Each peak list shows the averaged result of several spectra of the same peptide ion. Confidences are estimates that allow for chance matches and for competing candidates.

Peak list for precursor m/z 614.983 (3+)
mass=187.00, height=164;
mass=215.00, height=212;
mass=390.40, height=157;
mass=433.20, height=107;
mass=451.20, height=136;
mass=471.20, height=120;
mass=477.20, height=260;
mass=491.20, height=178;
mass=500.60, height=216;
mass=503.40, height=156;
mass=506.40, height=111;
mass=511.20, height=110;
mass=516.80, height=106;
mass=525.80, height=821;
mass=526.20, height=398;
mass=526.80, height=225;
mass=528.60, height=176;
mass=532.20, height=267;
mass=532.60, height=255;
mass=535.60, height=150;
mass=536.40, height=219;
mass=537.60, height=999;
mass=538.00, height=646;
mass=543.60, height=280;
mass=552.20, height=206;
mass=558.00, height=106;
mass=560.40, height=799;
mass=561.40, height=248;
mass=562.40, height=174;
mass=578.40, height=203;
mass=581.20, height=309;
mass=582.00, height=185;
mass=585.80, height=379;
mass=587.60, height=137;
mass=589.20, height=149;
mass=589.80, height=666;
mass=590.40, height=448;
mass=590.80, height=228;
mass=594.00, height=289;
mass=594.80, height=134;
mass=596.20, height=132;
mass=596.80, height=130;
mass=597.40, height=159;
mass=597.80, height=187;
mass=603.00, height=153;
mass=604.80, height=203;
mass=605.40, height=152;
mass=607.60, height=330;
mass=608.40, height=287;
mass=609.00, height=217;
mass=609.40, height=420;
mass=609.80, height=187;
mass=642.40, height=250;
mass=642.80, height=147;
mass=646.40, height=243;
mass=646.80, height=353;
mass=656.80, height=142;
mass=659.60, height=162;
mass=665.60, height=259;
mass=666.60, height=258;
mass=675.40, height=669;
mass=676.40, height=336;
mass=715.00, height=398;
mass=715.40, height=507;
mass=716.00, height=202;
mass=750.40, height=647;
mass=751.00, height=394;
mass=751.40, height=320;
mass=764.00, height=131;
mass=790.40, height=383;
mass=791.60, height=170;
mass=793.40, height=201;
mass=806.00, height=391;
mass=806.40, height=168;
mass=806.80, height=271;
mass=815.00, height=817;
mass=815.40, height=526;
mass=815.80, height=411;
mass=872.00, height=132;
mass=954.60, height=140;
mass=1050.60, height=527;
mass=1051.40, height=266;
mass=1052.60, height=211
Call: TLEAHLKPYDDGLQSR (99%)
Mods: none
Share of listed intensity explained: 37%
Cleavages seen: 10 of 15
Order not shown by the fragments: T1-L2, P8-Y9, L13-R16
Assigned peaks:
  477.20 y8²⁺ or y12³⁺
  503.40 y4
  525.80 y9²⁺
  552.20 b5
  560.40 y5
  561.40 y5 13C
  589.80 y10²⁺
  609.40 p-H2O³⁺
  642.40 b11²⁺
  646.80 y11²⁺
  665.60 b6
  675.40 y6
  676.40 y6 13C
  715.00 y12²⁺
  750.40 y13²⁺
  790.40 y7
  793.40 b7
  815.00 y14²⁺
  1050.60 y9
  1051.40 y9 13C

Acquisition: The sample is from Danio rerio. Spectra were acquired by CID fragmentation. Fragment masses are of low resolution, good to about 0.5 m/z.